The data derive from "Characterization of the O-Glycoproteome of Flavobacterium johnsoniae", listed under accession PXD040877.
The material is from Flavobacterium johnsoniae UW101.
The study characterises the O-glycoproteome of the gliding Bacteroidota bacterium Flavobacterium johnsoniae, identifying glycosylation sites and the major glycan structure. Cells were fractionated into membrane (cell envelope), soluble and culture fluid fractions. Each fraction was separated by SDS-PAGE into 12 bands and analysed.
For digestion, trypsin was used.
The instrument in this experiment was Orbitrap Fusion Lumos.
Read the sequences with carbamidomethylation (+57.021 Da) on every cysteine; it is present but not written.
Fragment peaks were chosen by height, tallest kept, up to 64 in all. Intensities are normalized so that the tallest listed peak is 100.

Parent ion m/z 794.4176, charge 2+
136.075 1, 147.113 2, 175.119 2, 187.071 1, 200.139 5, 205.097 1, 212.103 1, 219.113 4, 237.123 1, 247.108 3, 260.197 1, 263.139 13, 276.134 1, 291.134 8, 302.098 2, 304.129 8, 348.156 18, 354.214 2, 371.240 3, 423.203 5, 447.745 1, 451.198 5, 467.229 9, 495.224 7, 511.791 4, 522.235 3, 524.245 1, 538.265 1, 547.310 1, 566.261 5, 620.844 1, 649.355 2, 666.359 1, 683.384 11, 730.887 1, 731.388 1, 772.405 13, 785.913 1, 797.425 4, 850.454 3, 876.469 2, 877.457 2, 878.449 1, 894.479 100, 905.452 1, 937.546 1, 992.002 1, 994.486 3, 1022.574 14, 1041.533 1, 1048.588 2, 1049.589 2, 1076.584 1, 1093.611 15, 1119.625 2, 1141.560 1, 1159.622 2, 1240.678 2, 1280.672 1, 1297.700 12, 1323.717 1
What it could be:
1) (+26.02)-TYGFAKPNPGGTPVR (confidence 0.80)
2) another sequence or form (confidence 0.20)
Neutral mass: 1586.821 Da
Peak annotations:
ion	m/z
y9+	894.479
b3+	348.156
y11+	1093.611
y10+	1022.574
a2+	263.139
y13+	1297.700
y7+	683.384
a4+	467.229
b2+	291.134
b4+	495.224
int(AK)	200.139
b5+	566.261
int(FA)	219.113
y10++	511.791
y8+	797.425
y3+	371.240
y9-NH3+	877.457
y1+	175.119
y13++	649.355
y12+	1240.678
y3-NH3+	354.214
y9-H2O+	876.469
y7-NH3+	666.359
Imm-Y	136.075
int(PN)	212.103
y11++	547.310
y14++ isotope	731.388
y14++	730.887
y12++	620.844
int(GFA)	276.134
y9++	447.745
int(GF)	205.097
int(PNPGGT)	524.245
a5+	538.265
y11-NH3+	1076.584
b8+	905.452
y13-NH3+	1280.672